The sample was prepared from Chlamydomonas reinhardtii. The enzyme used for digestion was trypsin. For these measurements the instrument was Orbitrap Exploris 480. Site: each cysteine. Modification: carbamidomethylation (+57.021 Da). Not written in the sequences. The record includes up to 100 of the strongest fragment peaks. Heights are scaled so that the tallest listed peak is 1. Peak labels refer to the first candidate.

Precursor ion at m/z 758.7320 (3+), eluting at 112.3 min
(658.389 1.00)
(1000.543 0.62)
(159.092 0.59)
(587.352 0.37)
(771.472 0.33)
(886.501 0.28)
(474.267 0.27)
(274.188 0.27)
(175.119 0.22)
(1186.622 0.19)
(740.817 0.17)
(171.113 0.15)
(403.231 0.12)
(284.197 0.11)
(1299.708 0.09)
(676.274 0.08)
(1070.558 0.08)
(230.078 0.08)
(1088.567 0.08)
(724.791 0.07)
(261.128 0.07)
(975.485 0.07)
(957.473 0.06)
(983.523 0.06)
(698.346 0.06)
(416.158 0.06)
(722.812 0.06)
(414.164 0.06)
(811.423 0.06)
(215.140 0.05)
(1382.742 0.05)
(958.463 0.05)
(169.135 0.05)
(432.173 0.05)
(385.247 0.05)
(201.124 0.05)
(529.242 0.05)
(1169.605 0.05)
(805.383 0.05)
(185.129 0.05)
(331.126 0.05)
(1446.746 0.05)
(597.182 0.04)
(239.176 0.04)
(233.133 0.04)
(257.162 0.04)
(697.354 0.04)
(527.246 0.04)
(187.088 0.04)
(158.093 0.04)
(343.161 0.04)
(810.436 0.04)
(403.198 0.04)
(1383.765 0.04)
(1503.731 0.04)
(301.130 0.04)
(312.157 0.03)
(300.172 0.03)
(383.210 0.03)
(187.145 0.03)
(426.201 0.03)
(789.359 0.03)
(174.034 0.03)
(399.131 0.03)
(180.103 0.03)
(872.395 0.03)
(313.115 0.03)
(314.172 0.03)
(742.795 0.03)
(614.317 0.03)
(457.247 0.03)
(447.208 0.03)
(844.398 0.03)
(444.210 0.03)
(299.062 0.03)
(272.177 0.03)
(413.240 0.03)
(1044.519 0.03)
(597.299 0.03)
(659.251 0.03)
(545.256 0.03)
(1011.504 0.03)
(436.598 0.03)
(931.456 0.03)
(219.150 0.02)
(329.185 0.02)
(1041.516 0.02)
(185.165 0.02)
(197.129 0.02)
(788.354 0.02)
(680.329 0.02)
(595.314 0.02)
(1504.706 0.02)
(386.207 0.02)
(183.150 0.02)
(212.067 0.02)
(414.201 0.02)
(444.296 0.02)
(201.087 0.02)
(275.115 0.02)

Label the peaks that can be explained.
- 658.39: y6
- 1000.54: y9
- 159.09: immonium W
- 587.35: y5
- 771.47: y7
- 886.50: y8
- 474.27: y4
- 274.19: y2
- 175.12: y1
- 1186.62: y10
- 171.11: b2
- 403.23: y3
- 284.20: b3
- 1299.71: y11
- 1070.56: b10-H2O
- 230.08: internal-DN
- 1088.57: b10
- 261.13: internal-IM[Oxidation]
- 975.49: b9
- 957.47: b9-H2O
- 983.52: y9-NH3
- 416.16: internal-WND
- 811.42: b8-NH3
- 215.14: internal-LT
- 1382.74: y12-CH4SO
- 958.46: b9-NH3
- 432.17: internal-TDNT
- 385.25: b4
- 529.24: internal-LWND
- 1169.61: y10-NH3
- 185.13: internal-IA
- 331.13: internal-TDN
- 1446.75: y12
- 233.13: internal-IM[Oxidation]-CO
- 257.16: y2-NH3
- 697.35: b7-H2O
- 158.09: y1-NH3
- 343.16: internal-NDI
- 810.44: b8-H2O
- 301.13: internal-WN
- 300.17: internal-LW
- 187.15: internal-LT-CO
- 313.12: internal-TDN-H2O
- 314.17: internal-LAE
- 614.32: b6
- 447.21: internal-M[Oxidation]LW
- 444.21: internal-LTDN
- 272.18: internal-LW-CO
- 413.24: internal-DIAL
- 329.19: internal-NTI
- 197.13: internal-LT-H2O
- 386.21: y3-NH3
- 414.20: internal-NDIA
- 201.09: internal-AE

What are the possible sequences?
{"GLLTDNTIM[Oxidation]LWNDIALAEVR": "almost certain, 99%"}

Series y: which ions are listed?
y1, y2, y3, y4, y5, y6, y7, y8, y9, y10, y11 and y12.

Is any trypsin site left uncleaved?
No missed sites.

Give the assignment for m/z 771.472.
That's y7 at m/z 771.472, in other words the last 7 residues (IALAEVR), charge 1+.